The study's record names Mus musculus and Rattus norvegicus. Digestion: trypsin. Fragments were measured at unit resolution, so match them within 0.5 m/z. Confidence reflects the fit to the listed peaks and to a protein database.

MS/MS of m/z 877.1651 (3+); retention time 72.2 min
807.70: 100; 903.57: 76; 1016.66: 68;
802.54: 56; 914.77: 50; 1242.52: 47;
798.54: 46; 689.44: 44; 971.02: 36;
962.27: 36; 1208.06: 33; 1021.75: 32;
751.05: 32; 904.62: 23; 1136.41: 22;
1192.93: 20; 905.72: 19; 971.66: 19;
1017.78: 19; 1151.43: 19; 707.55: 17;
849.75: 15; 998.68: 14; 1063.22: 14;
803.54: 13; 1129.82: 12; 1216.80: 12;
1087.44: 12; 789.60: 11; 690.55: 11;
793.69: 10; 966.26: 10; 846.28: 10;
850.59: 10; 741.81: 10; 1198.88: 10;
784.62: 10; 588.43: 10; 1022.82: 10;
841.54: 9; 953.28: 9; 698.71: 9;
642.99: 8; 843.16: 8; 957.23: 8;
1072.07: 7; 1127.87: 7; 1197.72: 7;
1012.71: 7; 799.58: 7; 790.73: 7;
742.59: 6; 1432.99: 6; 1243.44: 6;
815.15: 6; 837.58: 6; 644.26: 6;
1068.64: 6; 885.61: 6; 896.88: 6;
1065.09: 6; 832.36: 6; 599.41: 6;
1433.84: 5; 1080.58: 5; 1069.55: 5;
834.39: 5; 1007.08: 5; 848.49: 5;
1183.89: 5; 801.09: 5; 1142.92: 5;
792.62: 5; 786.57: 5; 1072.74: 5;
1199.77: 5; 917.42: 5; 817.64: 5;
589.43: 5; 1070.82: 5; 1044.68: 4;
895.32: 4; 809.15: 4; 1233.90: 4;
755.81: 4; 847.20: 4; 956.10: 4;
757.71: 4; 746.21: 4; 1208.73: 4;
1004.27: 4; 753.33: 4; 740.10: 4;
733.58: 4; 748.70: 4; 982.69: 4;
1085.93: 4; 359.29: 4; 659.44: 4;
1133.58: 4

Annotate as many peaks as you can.
359.29 [y3] | 588.43 [y5] | 589.43 [y5 iso1] | 642.99 [b11^2] | 689.44 [y6] | 690.55 [y6 iso1] | 707.55 [b12^2] | 741.81 [b13-18^2] | 751.05 [b13^2] | 784.62 [y7-18] | 798.54 [b14-18^2] | 802.54 [y7] | 803.54 [y7 iso1] | 807.70 [b14^2] | 885.61 [y8-18] | 903.57 [y8] | 904.62 [y8 iso1] | 914.77 [b16^2] | 962.27 [b17-18^2] | 966.26 [y17^2] | 971.02 [b17^2] | 998.68 [y9-18] | 1016.66 [y9] | 1017.78 [y9 iso1] | 1021.75 [b18^2] | 1063.22 [b19-18^2] | 1068.64 [b9] | 1072.07 [b19^2] | 1087.44 [y19^2] | 1129.82 [y10] | 1136.41 [b20^2] | 1151.43 [y20^2] | 1192.93 [b21^2] | 1197.72 [b10] | 1198.88 [y21-18^2 or y11-18] | 1208.06 [y21^2] | 1216.80 [y11] | 1242.52 [b22^2] | 1432.99 [y13] | 1433.84 [y13 iso1]

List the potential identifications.
SKLQELNRVESESLLTLTTQLVK [99%]

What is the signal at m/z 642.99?
Ion: b11^2. m/z: 642.99. Corresponds to the first 11 residues (SKLQELNRVES), charge 2+.

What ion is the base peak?
mz=807.70; ion=b14^2; description=the first 14 residues (SKLQELNRVESESL), charge 2+